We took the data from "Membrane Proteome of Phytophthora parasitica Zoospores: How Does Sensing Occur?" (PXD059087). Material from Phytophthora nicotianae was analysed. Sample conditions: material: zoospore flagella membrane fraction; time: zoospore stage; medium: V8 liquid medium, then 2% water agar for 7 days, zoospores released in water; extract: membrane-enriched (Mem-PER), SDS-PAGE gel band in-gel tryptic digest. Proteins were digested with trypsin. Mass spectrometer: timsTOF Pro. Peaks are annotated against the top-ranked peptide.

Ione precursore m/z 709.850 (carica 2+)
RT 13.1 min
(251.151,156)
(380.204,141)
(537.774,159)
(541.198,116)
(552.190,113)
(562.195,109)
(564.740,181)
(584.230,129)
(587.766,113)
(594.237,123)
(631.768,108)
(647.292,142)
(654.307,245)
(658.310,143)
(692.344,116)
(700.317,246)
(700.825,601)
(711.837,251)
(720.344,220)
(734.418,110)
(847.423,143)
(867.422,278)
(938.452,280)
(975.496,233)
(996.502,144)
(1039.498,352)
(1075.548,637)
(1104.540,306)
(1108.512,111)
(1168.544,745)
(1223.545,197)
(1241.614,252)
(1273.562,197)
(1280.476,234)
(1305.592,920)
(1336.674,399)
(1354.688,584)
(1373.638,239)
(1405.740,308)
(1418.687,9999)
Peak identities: 720.34 -> y7, 867.42 -> y8 +F, 938.45 -> y9 +A, 1039.50 -> y10 +T, 1168.54 -> y11 +E, 1305.59 -> y12 +H, 251.15 -> b2 +LH, 975.50 -> y10-CH4SO, 1104.54 -> y11-CH4SO, 1418.69 -> precursor
Possible peptides:
#1 LHETAFM(ox)GNGLGR (high)
Mods: oxidation on M7
Calculated mass: 1417.6772 Da
Intensity explained: 67%
Bond coverage: 6 of 12
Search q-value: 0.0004
Precursor neutral mass: 1417.685 Da
Residues whose order the peaks leave open: M7-R13